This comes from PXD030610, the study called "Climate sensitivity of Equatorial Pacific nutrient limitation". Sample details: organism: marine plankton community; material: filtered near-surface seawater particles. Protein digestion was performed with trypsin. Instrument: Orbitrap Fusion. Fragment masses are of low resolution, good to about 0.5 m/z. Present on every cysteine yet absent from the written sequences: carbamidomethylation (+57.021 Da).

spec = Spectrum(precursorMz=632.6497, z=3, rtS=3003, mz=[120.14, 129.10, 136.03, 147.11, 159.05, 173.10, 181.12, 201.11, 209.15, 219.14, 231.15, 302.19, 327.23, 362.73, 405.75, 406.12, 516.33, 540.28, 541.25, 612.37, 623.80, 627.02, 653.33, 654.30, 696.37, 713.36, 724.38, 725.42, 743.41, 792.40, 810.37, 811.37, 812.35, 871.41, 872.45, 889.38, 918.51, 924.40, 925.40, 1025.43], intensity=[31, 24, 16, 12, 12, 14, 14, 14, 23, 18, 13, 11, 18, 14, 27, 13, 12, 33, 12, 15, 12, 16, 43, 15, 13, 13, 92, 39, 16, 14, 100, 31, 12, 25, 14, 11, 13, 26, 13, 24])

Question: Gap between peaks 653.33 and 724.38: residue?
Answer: Observed 71.05, residue mass 71.04, matched to alanine (A).

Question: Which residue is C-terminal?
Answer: Lysine (K)

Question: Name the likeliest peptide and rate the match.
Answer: HAPSFLAFTNPTTNSYK, 99%

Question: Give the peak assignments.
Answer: 810.37 [y7], 724.38 [b7], 653.33 [b6], 725.42 [b7 M+1], 540.28 [b5], 811.37 [y7 M+1], 120.14 [imm(F)], 405.75 [y7++], 924.40 [y8], 871.41 [b8], 129.10 [y1-H2O], 1025.43 [y9], 209.15 [b2], 327.23 [b6++], 743.41 [y13-H2O++], 136.03 [imm(Y)], 627.02 [parent-H2O+++], 654.30 [b6 M+1], 612.37 [y5], 181.12 [a2], 872.45 [b8 M+1], 362.73 [b7++], 792.40 [y7-H2O], 696.37 [a7 or y6-NH3], 713.36 [y6], 925.40 [y8 M+1], 147.11 [y1], 541.25 [b5 M+1]

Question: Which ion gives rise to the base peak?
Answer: m/z 810.37 is identified as y7, representing the last 7 residues (PTTNSYK), charge 1+.